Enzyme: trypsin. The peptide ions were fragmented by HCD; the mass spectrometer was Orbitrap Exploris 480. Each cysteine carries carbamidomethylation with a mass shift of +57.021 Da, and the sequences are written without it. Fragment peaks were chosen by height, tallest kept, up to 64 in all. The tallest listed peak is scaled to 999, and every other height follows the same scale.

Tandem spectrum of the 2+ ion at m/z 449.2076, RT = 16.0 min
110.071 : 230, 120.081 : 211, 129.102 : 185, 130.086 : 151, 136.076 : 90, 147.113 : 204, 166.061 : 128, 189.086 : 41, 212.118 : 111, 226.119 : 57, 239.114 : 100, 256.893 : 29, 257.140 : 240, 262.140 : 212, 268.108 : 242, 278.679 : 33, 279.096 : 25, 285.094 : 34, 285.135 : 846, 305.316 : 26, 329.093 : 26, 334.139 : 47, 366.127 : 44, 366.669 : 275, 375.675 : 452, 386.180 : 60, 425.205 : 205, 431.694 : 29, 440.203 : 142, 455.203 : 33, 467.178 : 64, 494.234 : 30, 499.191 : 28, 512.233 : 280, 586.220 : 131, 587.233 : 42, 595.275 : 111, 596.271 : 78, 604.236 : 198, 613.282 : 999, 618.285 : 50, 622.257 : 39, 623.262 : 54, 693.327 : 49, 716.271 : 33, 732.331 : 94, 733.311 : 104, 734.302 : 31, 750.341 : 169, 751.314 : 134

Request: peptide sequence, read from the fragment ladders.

Precursor m/z 449.2076, charge 2+, neutral mass 896.401 Da.

From a start of water plus a proton (19.018), the y ions read from the C-terminal end:
y1 147.113: +128.095 = K
y2 262.140: +115.027 = D
y3 425.205: +163.065 = Y
y4 512.233: +87.028 = S
y5 613.282: +101.049 = T
y6 750.341: +137.059 = H
Spacing between the final y ion and MH+: 147.07 = F

b-ion ladder, read starting at the N-terminus, from a single proton (1.007):
b2 285.135: +284.128 = a mass that would fit F + H
b3 386.180: +101.045 = T
b ion 751.314: +365.134 = an unassigned stretch
The last b ion falls 128.08 short of MH+ minus water, which corresponds to K

The spectrum matches FHTSYDK, whose calculated mass is 896.403 Da.

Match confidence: 99%
Peak identities:
H immonium 110.07
F immonium 120.08
y1-H2O 129.10
y1-NH3 130.09
Y immonium 136.08
y1 147.11
int TS 189.09
int HT 239.11
a2 257.14
y2 262.14
int YD 279.10
b2 285.14
int SYD 366.13
y6-H2O 2+ 366.67
y6 2+ 375.68
b3 386.18
y3 425.21
p-H2O 2+ 440.20
b4-H2O 455.20
int TSYD 467.18
y4 512.23
y5-H2O 595.28
y5 613.28
y6-H2O 732.33
y6-NH3 733.31
y6 750.34
b6 751.31